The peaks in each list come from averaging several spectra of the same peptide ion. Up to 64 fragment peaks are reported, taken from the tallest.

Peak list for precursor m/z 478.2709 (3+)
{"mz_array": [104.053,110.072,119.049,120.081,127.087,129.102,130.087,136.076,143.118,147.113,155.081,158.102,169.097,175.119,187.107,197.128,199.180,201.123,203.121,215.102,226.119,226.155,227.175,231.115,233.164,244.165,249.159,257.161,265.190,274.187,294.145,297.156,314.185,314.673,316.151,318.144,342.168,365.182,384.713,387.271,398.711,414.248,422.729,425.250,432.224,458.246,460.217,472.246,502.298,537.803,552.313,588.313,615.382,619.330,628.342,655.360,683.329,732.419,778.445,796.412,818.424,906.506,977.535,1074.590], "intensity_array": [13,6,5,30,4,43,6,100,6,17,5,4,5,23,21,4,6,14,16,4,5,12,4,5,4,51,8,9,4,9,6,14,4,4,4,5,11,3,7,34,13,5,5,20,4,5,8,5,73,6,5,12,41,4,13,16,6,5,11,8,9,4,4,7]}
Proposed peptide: MVKPAGAYLDIVR [99%]
Formula: C65H109N17O17S
Share of listed intensity explained: 54%
Protein match: Delta-aminolevulinic acid dehydratase (hemB, P0ACB2)
Position in protein: 245-257
Taxon: Escherichia coli
Residues the ladder does not order: M1-V2
Peak assignments:
m/z 136.076: immonium Y
m/z 502.298: y4
m/z 615.382: y5
m/z 387.271: y3
m/z 175.119: y1
m/z 425.250: y7++
m/z 203.121: a2
m/z 655.360: b7
m/z 297.156: int. PAGA
m/z 104.053: immonium M
m/z 226.155: int. KP
m/z 778.445: y6
m/z 274.187: y2
m/z 257.161: y2-NH3
m/z 818.424: b8
m/z 460.217: int. PAGAY
m/z 1074.590: y10
m/z 537.803: y10++
m/z 226.119: int. PAG
m/z 169.097: int. PA
m/z 231.115: b2
m/z 906.506: y8
m/z 977.535: y9

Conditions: The biological material was derived from Escherichia coli. The spectra were recorded with HCD fragmentation.